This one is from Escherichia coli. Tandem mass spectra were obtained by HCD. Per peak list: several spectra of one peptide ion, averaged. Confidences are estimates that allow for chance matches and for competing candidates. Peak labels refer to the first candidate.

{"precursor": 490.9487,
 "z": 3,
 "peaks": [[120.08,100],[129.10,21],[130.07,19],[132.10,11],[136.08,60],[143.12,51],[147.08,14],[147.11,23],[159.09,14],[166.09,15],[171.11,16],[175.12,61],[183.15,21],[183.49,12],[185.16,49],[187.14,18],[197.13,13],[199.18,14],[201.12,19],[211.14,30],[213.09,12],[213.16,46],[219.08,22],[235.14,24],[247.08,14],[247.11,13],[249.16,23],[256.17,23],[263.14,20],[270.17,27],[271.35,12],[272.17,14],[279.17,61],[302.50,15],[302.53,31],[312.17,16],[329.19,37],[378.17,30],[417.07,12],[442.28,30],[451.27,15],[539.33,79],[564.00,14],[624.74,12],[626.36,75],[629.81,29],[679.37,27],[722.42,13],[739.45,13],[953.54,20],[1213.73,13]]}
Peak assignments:
175.12  y(1) +R
272.17  y(2) +P
329.19  y(3) +G
442.28  y(4) +L
539.33  y(5) +P
270.17  y(5)++
626.36  y(6) +S
739.45  y(7) +I
953.54  y(9) +DV
256.17  b(3) +AAI
312.17  y(3)-NH3
722.42  y(7)-NH3
378.17  YVD internal
136.08  Imm-Y
Putative peptide: AAIYVDVISPLGPR (high)
Modifications: none; Elemental formula: C68H111N17O19; Monoisotopic mass: 1469.8242 Da; Explained intensity: 36%; Bonds covered: 9 of 13; Protein match: High frequency lysogenization protein HflD (hflD, P25746); Position in protein: 135-148